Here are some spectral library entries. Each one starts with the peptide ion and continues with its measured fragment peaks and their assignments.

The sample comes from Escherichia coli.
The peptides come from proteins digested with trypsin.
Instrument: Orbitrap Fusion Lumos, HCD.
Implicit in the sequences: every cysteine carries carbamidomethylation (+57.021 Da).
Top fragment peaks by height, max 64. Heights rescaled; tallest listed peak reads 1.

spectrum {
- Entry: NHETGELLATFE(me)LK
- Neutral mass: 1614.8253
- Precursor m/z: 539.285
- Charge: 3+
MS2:
[157.134, 0.04] (internal LA-CO)
[173.093, 0.02] (internal AT)
[178.287, 0.23]
[178.292, 0.02]
[185.129, 0.03] (internal LA)
[187.072, 0.02] (internal GE)
[199.181, 0.03] (internal LL-CO)
[211.145, 0.04]
[227.176, 0.03] (internal LL)
[252.110, 0.03] (b2)
[260.198, 0.05] (y2)
[291.135, 0.02] (internal FE(me))
[299.063, 0.02]
[302.151, 0.02]
[326.191, 0.04] (y5++)
[334.637, 0.05] (b6++)
[352.704, 0.04] (y6-H2O++)
[361.709, 0.05] (y6++)
[377.181, 0.02]
[381.153, 0.05] (b3)
[385.246, 0.02] (y3-H2O)
[391.179, 0.18] (b7++)
[403.256, 0.04] (y3)
[409.246, 0.09] (y7-H2O++)
[418.251, 0.08] (y7++)
[438.717, 0.02] (b8-H2O++)
[447.721, 0.23] (b8++)
[463.221, 0.03] (internal ATFE(me))
[471.790, 0.02]
[482.201, 0.04] (b4)
[483.240, 0.09] (b9++)
[525.232, 0.02]
[527.611, 0.02]
[533.281, 0.24] (p-H2O+++)
[533.764, 0.06] (b10++)
[535.052, 0.02]
[550.325, 0.18] (y4)
[554.259, 0.08]
[595.256, 0.02]
[615.333, 0.06]
[651.238, 0.02] (b6-NH3)
[651.373, 0.43] (y5)
[653.327, 0.02]
[664.865, 0.03]
[665.368, 0.05]
[668.266, 0.62] (b6)
[679.368, 0.02]
[701.386, 0.05]
[704.400, 0.12] (y6-H2O)
[714.903, 0.02]
[722.411, 0.90] (y6)
[724.298, 0.02]
[739.399, 0.02]
[753.355, 0.05] (a7)
[763.339, 0.04] (b7-H2O)
[764.325, 0.03] (b7-NH3)
[781.350, 1.00] (b7)
[781.394, 0.02]
[817.485, 0.06] (y7-H2O)
[835.495, 0.25] (y7)
[894.434, 0.14] (b8)
[914.461, 0.02]
[948.579, 0.03] (y8)
[965.471, 0.04] (b9)
}
ID confidence: 0.90